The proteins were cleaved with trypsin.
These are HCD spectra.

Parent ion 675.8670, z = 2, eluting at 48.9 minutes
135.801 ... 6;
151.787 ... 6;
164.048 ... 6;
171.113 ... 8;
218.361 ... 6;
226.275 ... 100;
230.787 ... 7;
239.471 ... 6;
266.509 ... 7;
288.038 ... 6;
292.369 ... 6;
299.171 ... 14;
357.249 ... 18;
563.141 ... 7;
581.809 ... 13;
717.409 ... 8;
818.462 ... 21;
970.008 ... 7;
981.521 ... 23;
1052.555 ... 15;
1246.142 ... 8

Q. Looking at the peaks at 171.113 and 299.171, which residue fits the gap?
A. Observed difference: 128.058. Matching residue: glutamine (Q). Residue mass: 128.059.

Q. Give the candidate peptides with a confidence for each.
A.
#1 IGQAYTTGTTPLK (99%)

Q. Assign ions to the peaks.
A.
171.11  b2
299.17  b3
357.25  y3
581.81  y11-H2O(2+)
717.41  y7
818.46  y8
981.52  y9
1052.56  y10

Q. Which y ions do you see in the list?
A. y3, y7, y8, y9 and y10.

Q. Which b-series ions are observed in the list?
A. b2 and b3.

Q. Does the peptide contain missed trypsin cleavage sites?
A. None present.

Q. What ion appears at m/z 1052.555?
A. Assignment for m/z 1052.555: y10, i.e. the last 10 residues (AYTTGTTPLK), charge 1+.